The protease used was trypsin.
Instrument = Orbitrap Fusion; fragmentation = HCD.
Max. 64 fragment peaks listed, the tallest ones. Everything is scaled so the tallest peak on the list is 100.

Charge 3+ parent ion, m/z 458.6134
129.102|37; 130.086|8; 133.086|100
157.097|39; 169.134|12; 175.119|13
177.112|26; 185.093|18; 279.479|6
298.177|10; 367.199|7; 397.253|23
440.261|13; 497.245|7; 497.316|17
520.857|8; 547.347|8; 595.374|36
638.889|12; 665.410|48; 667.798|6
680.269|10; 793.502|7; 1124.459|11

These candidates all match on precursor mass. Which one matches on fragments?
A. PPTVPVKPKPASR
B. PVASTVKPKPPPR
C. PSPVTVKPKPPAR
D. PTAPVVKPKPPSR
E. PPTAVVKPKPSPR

C
In terms of matched b and y ions, the counts are 2 for A, 2 for B, 9 for C, 3 for D and 3 for E.

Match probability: 99%
Labelled peaks: 175.119 (y1) | 440.261 (y4) | 665.410 (y6) | 793.502 (y7) | 397.253 (y7^2+) | 497.316 (y9^2+) | 595.374 (y11^2+) | 638.889 (y12^2+) | 185.093 (b2) | 157.097 (a2) | 298.177 (int(PVT))